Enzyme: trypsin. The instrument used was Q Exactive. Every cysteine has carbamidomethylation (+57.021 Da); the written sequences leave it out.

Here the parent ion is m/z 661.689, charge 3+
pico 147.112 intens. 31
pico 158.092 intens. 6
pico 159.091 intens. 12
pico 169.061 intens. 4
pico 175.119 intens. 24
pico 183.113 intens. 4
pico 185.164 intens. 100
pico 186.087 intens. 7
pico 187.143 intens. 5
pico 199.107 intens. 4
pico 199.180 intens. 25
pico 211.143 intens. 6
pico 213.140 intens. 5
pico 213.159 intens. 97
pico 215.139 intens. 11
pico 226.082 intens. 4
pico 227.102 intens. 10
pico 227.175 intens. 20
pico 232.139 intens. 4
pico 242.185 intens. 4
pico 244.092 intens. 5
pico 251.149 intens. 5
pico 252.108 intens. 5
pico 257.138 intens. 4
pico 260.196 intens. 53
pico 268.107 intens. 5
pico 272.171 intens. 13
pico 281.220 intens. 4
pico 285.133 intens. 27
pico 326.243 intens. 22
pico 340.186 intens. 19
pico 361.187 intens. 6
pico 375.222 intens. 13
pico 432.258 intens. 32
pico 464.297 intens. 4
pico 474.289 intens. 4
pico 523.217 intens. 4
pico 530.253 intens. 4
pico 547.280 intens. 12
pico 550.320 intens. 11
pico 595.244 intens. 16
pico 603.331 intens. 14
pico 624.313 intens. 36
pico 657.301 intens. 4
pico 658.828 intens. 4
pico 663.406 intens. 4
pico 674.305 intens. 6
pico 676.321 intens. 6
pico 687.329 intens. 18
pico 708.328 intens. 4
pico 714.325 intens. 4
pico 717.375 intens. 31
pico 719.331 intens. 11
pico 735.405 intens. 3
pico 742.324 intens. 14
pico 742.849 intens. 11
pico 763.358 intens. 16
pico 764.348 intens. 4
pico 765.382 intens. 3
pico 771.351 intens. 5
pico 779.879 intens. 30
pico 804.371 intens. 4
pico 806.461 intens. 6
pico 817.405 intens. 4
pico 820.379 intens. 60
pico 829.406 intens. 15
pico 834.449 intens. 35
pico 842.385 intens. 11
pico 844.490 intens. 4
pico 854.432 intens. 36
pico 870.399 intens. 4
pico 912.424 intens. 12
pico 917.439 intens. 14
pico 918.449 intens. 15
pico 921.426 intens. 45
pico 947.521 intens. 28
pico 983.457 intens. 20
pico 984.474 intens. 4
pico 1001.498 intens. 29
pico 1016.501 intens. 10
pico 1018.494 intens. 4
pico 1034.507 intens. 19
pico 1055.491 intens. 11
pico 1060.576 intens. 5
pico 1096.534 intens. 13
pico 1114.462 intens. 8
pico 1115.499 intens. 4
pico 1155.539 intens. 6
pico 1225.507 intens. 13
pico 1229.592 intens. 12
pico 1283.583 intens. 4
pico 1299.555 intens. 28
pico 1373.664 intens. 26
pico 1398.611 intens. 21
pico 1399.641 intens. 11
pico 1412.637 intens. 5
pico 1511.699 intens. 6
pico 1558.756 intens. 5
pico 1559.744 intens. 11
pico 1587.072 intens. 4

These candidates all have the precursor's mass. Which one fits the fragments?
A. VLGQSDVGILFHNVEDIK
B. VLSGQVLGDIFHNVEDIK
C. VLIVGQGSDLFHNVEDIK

Which one? C, VLIVGQGSDLFHNVEDIK. b and y ions matched: 8 for A, 9 for B and 15 for C.

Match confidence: 98%
Annotation: [(147.112, "y1"), (185.164, "a2"), (213.159, "b2"), (242.185, "y2-H2O"), (260.196, "y2"), (326.243, "b3"), (375.222, "y3"), (603.331, "y5"), (658.828, "y11++"), (687.329, "y12++"), (717.375, "y6"), (742.849, "y13-NH3++"), (779.879, "y14++"), (829.406, "y15++"), (854.432, "y7"), (984.474, "y8-NH3"), (1001.498, "y8"), (1373.664, "y12"), (1558.756, "y14")]